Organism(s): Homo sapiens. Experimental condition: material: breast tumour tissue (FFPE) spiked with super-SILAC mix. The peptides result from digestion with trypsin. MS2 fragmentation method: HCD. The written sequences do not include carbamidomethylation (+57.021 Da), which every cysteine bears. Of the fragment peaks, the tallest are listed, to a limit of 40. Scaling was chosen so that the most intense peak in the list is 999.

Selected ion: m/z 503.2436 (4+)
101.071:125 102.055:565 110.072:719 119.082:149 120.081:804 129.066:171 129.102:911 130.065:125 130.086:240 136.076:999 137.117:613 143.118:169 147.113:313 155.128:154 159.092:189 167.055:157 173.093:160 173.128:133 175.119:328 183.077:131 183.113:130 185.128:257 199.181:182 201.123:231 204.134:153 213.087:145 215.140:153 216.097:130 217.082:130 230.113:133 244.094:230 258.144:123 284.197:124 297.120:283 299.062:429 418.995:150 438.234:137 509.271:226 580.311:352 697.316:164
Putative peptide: TQDQISN[+0.9840]IKYHEEFEK, probability 0.30 / TQDQ[+0.9840]ISNIKYHEEFEK, probability 0.25
The doubt is over which residue is modified.
Observed mass: 2008.945 Da
Annotated peaks under the best match: 101.071: immonium Q; 102.055: immonium E; 110.072: immonium H; 120.081: immonium F; 129.102: y1-H2O; 130.086: y1-NH3; 136.076: immonium Y; 147.113: y1; 213.087: b2-NH3; 230.113: b2; 258.144: y2-H2O